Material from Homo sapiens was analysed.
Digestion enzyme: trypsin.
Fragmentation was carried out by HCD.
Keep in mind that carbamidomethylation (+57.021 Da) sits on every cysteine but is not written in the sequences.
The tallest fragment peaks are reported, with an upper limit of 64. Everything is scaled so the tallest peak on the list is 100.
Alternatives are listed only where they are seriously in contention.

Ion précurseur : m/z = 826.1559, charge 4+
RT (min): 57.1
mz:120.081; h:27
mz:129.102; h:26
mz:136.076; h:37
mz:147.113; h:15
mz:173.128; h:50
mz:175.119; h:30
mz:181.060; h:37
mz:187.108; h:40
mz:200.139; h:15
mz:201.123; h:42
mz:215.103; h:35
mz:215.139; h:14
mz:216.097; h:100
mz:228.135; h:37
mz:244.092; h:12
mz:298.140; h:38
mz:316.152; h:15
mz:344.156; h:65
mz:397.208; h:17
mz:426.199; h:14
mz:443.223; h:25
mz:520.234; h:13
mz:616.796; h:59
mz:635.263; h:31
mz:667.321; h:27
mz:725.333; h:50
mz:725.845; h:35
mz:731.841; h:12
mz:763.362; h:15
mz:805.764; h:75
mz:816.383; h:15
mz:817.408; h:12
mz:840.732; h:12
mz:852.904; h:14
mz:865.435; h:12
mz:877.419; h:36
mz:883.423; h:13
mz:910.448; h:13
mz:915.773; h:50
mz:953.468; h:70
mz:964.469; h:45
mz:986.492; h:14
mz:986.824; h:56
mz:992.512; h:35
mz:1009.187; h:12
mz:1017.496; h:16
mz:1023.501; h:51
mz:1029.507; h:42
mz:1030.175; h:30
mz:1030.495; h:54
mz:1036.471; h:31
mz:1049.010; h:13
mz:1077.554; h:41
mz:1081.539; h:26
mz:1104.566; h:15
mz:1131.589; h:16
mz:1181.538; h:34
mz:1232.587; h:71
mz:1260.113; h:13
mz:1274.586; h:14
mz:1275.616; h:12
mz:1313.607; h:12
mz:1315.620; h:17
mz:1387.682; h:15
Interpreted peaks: 136.076 is imm Y, 175.119 is y1, 216.097 is b2, 344.156 is b3, 426.199 is b4-NH3, 443.223 is b4, 520.234 is y4, 616.796 is y10²⁺, 635.263 is y5, 667.321 is y11²⁺, 731.841 is y12²⁺, 763.362 is y6, 852.904 is y14²⁺, 915.773 is y23³⁺, 953.468 is y24³⁺, 986.492 is y25³⁺, 986.824 is y25³⁺ iso1, 1036.471 is y8, 1181.538 is y19²⁺, 1232.587 is y10, 1315.620 is y11-H2O
Match: SQQVIVQGVHELYDLEETPVSWKDDTER with an M+1 precursor, probability 0.90
PTMs: none
Formula: C144H222N38O51
Calculated monoisotopic mass: 3299.5946 Da
Share of listed intensity explained: 40%
Bond coverage: 14 of 27
Neutral mass: 3300.594 Da (M+1 peak)
Residues whose order the peaks leave open: S1-Q2, V6-V9, H10-D14, L15-E16, P19-V20, S21-W22, D25-E27